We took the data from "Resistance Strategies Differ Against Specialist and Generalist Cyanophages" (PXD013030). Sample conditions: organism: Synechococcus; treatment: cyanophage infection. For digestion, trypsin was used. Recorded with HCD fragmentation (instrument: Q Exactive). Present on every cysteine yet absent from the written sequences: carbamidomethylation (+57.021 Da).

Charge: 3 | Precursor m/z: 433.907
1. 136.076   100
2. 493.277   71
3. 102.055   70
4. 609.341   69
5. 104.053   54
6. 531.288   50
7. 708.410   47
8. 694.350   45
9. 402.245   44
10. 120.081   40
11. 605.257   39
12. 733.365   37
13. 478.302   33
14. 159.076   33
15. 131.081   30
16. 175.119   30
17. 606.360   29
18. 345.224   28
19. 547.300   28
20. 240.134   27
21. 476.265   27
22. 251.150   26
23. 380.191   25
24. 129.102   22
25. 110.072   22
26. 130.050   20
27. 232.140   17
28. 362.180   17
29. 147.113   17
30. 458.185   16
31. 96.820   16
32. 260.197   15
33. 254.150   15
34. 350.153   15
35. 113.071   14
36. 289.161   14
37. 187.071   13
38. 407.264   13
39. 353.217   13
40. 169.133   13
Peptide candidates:
* IASVPVGEAMLGR, probability 99%
Mods: none; Theoretical neutral mass: 1298.7017 Da; Bond coverage: 6 of 12; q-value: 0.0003; Measured neutral mass: 1298.699 Da
Fragment matches: 102.055 immonium E; 104.053 immonium M; 733.365 y7; 175.119 y1; 606.360 b7-18; 345.224 y3; 547.300 y5; 476.265 y4; 232.140 y2; 254.150 b3-18; 353.217 b4-18
Further peaks fit a co-eluting peptide: HLELIYEINR, 3+, precursor 433.91. Ions: 251.150 b2; 289.161 y2; 380.191 b3; 402.245 y3; 493.277 b4; 531.288 y4; 694.350 y5